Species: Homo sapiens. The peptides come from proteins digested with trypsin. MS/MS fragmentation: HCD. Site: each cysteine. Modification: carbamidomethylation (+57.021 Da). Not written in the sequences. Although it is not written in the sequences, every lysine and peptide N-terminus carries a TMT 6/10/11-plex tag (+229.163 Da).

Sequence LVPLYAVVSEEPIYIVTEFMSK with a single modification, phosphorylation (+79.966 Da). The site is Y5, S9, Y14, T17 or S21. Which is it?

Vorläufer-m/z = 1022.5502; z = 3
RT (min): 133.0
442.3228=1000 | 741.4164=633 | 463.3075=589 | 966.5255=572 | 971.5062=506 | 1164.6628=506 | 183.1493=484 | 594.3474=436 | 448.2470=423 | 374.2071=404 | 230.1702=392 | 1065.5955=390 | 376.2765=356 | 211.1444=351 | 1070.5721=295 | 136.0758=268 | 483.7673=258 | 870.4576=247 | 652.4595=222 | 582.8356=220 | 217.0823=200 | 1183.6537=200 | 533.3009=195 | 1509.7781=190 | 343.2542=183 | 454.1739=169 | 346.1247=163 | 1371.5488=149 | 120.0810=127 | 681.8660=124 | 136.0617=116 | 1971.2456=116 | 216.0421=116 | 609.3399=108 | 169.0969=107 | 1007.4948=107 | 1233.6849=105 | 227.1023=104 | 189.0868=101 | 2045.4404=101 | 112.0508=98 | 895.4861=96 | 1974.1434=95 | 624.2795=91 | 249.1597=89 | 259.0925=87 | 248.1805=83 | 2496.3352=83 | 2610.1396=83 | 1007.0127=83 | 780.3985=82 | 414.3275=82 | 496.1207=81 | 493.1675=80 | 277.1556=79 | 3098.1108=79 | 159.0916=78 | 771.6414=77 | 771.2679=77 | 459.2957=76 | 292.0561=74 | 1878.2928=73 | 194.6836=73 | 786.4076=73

Compatible with b6 at 966.5255, b7 at 1065.5955 and b8 at 1164.6628: Y5. Not compatible: S9. For b6 at 966.5255, b7 at 1065.5955 and b8 at 1164.6628, Y5 gives a match and placement on Y14 gives none. What is seen for b6 at 966.5255, y6 at 971.5062 and b8 at 1164.6628 fits Y5 and does not fit T17. The site is Y5: LVPLY[+79.9663]AVVSEEPIYIVTEFMSK.

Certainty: 99%
Annotation:
m/z 376.2765: y1
m/z 463.3075: y2
m/z 594.3474: y3
m/z 741.4164: y4
m/z 870.4576: y5
m/z 971.5062: y6
m/z 1070.5721: y7
m/z 1183.6537: y8
m/z 343.2542: b1
m/z 442.3228: b2
m/z 652.4595: b4
m/z 895.4861: b5
m/z 966.5255: b6
m/z 1065.5955: b7
m/z 1164.6628: b8
m/z 1509.7781: b11
m/z 1233.6849: b9-H2O
m/z 414.3275: a2
m/z 183.1493: int. PL-CO
m/z 189.0868: int. SE-CO
m/z 211.1444: int. PL
m/z 217.0823: int. SE
m/z 227.1023: int. EP
m/z 249.1597: int. IY-CO
m/z 259.0925: int. EE
m/z 277.1556: int. IY
m/z 346.1247: int. SEE
m/z 374.2071: int. PIY
m/z 454.1739: int. PLY[+79.9663]
m/z 624.2795: int. PLY[+79.9663]AV
m/z 120.0810: imm(F)
m/z 136.0758: imm(Y)
m/z 216.0421: imm(Y(ph))
m/z 230.1702: intact tag